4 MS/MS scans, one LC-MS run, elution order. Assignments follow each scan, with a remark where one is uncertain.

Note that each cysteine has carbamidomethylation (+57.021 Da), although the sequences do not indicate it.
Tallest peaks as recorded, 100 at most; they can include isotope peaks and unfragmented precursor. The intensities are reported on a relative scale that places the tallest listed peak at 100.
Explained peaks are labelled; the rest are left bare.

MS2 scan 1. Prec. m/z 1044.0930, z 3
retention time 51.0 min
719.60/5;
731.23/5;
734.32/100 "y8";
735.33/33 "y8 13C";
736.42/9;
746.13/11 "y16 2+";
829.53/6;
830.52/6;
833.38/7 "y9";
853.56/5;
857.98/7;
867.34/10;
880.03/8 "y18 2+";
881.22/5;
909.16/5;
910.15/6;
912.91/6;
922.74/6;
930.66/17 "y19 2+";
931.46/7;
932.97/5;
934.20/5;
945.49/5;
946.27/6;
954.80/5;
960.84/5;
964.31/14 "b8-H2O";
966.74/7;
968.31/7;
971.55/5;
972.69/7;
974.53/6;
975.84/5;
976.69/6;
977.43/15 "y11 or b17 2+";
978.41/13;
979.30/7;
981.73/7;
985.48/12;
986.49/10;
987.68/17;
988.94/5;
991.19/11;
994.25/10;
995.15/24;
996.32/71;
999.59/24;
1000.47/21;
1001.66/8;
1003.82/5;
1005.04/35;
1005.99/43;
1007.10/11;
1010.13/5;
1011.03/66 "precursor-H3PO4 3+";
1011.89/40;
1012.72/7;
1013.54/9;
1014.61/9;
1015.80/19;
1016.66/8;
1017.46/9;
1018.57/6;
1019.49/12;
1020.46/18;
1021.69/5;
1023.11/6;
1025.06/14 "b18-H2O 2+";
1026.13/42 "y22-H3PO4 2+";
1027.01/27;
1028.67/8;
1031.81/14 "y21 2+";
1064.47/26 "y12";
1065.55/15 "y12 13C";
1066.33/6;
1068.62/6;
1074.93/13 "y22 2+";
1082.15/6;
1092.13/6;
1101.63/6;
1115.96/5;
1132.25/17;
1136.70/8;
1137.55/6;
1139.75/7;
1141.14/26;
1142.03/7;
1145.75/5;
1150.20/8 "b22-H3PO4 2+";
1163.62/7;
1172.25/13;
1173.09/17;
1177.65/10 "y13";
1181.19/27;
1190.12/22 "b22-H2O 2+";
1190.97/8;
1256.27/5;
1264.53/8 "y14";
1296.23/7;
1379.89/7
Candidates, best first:
- EDKS[Phospho]PSEESTTTTS[Phospho]PESISGSVPSSGSSGR	0.60
- EDKSPS[Phospho]EESTTTTS[Phospho]PESISGSVPSSGSSGR	0.15
- EDKS[Phospho]PSEESTTTT[Phospho]SPESISGSVPSSGSSGR	0.05
Observed mass: 3129.257 Da

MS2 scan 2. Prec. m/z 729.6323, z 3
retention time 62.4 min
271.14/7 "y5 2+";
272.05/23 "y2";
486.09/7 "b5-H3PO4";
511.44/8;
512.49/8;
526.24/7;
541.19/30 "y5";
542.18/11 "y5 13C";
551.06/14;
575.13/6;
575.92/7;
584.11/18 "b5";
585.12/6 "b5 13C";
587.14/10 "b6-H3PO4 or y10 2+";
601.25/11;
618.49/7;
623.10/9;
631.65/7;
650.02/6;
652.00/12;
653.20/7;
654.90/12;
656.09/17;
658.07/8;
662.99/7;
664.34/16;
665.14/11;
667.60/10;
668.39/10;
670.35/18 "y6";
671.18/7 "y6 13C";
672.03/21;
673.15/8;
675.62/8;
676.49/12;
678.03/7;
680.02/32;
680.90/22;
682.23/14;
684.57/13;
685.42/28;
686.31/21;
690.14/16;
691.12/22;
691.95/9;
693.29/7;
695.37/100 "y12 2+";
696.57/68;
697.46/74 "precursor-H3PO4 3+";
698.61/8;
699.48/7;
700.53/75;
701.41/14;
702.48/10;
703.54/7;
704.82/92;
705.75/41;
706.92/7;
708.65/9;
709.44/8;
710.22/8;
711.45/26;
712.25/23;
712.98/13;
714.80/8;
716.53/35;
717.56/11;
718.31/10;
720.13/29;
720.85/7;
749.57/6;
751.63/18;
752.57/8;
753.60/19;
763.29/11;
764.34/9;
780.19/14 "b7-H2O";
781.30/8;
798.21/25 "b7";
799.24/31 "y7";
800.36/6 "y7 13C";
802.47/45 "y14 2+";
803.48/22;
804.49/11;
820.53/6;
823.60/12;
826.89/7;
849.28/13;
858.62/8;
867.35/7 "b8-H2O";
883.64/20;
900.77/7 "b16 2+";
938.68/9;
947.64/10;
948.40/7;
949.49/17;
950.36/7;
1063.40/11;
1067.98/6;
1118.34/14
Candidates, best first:
- SSS[Phospho]EITLSECDVEEPGDPR	0.50
- SS[Phospho]SEITLSECDVEEPGDPR	0.40
- S[Phospho]SSEITLSECDVEEPGDPR	0.05
Source protein: Signal-induced proliferation-associated 1-like protein 3 (Sipa1l3, G3X9J0); Species: Mus musculus; Observed mass: 2185.875 Da

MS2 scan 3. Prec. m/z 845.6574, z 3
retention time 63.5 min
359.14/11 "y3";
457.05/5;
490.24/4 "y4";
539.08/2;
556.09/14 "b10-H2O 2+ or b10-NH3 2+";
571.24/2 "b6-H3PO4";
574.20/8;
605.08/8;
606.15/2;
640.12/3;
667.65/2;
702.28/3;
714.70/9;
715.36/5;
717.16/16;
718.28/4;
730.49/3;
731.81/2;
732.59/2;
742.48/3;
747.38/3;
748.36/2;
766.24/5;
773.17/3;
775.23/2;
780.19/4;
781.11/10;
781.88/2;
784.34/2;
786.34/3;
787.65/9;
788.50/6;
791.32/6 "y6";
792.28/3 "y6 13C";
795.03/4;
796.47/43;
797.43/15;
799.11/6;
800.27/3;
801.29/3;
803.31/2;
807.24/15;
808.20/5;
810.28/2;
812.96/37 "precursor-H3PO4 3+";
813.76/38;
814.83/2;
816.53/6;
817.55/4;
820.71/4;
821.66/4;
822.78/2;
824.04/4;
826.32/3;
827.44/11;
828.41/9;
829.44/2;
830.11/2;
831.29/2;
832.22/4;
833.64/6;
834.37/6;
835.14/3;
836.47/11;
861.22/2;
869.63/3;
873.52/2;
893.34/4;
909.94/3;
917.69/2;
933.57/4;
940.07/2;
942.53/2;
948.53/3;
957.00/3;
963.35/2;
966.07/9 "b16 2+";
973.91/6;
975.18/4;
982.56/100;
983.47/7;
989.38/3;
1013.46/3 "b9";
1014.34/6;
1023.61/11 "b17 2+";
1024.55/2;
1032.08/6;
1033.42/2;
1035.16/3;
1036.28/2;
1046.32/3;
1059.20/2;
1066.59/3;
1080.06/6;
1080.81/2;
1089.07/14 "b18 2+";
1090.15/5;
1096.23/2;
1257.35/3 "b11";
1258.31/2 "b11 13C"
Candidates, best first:
- S[Phospho]VDTSVQTDDEDQDEWDMPSR	0.55
- SVDTS[Phospho]VQTDDEDQDEWDMPSR	0.30
- SVDT[Phospho]SVQTDDEDQDEWDMPSR	0.10
Source protein: Protein piccolo (Pclo, Q9QYX7); Species: Mus musculus; Observed mass: 2533.950 Da

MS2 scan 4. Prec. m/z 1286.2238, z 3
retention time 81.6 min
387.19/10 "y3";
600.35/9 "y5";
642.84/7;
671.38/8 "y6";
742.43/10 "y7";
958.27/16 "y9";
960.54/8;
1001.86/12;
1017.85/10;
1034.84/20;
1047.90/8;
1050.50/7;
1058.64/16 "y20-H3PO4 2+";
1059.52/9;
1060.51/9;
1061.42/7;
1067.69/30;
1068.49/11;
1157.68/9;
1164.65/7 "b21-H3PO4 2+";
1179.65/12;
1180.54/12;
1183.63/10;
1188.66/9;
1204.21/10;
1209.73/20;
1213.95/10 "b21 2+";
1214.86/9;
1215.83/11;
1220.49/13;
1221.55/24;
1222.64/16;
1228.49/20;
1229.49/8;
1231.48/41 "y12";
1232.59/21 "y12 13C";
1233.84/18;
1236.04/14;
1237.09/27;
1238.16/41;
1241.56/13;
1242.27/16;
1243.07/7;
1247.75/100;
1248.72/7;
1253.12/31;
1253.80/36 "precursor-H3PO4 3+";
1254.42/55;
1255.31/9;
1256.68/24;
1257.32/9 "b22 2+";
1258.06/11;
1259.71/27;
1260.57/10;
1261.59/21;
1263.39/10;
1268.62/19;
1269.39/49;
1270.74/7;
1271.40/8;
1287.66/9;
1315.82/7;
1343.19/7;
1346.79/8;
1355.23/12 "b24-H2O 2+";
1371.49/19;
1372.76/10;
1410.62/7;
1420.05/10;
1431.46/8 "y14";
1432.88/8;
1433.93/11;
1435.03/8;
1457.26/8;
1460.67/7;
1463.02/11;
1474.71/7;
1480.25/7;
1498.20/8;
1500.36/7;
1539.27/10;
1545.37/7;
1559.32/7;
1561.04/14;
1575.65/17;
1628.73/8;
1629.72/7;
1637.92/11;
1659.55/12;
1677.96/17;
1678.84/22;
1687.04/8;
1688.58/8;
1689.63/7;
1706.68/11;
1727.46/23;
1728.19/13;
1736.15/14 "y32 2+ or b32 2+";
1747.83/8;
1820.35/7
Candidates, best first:
- QEKS[Phospho]SDASSESVQTVS[Phospho]QMEVQSLTATSEAANVPDR	0.05
- QEKSS[Phospho]DASSESVQTVS[Phospho]QMEVQSLTATSEAANVPDR	0.05
- QEKSSDAS[Phospho]SESVQTVS[Phospho]QMEVQSLTATSEAANVPDR	0.05
- QEKSSDASS[Phospho]ESVQTVS[Phospho]QMEVQSLTATSEAANVPDR	0.05
Observed mass: 3855.650 Da

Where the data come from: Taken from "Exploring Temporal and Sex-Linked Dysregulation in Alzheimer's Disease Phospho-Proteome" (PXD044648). The sample analysed here came from Mus musculus. Experimental condition: material: hippocampus; time: 9 months of age; extract: TiO2-enriched phosphopeptides. The digestion used trypsin. Peptides were fragmented with CID and the spectra were recorded on LTQ Orbitrap Elite. Fragments were measured at unit resolution, so match them within 0.5 m/z.